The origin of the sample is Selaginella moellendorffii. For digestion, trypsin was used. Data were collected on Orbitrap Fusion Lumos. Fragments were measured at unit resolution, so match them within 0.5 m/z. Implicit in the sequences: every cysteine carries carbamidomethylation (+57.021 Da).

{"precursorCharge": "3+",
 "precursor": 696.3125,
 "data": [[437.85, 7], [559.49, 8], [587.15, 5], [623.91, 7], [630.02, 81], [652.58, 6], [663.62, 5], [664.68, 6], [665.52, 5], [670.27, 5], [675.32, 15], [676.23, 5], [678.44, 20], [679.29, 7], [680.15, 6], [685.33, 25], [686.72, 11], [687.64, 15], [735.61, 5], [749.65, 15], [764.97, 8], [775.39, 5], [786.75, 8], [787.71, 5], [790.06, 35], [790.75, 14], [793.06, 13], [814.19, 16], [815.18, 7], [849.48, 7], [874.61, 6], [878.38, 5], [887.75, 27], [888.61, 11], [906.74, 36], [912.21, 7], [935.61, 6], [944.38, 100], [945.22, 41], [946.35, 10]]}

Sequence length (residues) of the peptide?
It has 18 residues.

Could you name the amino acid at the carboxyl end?
K (lysine).

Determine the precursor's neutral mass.
The expression (m/z − 1.00728) × 3 evaluates to 2085.916 Da.

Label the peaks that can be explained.
944.38 y16^2 | 630.02 y16^3 | 906.74 b16^2 | 887.75 y15^2 | 685.33 y11^2 | 814.19 y14^2 | 749.65 y13^2 | 764.97 b14^2 | 775.39 b8

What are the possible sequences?
TVLM(ox)EGAGHM(ox)PQEDWPEK (0.99)

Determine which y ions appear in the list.
y11, y13, y14, y15 and y16.

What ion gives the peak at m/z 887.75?
m/z: 887.75 | Ion: y15^2 | Description: the last 15 residues (MEGAGHMPQEDWPEK), charge 2+